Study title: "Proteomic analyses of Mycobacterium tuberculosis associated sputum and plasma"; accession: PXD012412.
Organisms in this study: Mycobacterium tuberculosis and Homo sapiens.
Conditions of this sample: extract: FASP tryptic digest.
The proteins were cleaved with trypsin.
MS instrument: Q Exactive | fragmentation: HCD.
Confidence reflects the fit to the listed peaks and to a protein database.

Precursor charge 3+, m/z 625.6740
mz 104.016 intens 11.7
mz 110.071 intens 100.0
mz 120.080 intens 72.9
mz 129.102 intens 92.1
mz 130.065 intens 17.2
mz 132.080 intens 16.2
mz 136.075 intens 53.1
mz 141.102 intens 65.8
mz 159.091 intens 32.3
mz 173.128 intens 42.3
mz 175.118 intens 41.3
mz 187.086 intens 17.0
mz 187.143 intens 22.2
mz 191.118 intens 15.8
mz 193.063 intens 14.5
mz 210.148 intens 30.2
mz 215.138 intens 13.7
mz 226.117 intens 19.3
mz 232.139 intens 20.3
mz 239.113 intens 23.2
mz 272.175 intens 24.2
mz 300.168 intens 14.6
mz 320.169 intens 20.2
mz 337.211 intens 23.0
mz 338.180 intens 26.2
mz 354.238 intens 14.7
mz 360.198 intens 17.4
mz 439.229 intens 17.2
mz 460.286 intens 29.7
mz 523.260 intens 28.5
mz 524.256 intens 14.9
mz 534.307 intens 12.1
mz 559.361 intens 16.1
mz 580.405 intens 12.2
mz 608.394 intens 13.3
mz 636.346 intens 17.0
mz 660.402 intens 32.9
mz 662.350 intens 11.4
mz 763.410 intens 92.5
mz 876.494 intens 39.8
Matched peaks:
175.118  y1+
460.286  y4+
660.402  y6+
763.410  y7+
876.494  y8+
662.350  y12++
338.180  b3+
439.229  b4+
320.169  b3-H2O+
534.307  b5-H2O+
173.128  a2+
187.143  int. TL-CO
215.138  int. TL
239.113  int. HT
110.071  immonium H
120.080  immonium F
Leading candidate: SLHTLFGDKLCTVATLR
Conf.: high
PTMs: none | Elemental formula: C83H139N23O24S | Calculated mass: 1874.0084 Da | Matched intensity: 50% | Bond coverage: 8 of 16 | Source protein: Albumin (ALB, P02768) | Protein positions: 89-105 | Species: Homo sapiens | Order not fixed by the main ion series: S1-H3, F6-K9, T12-V13, A14-L16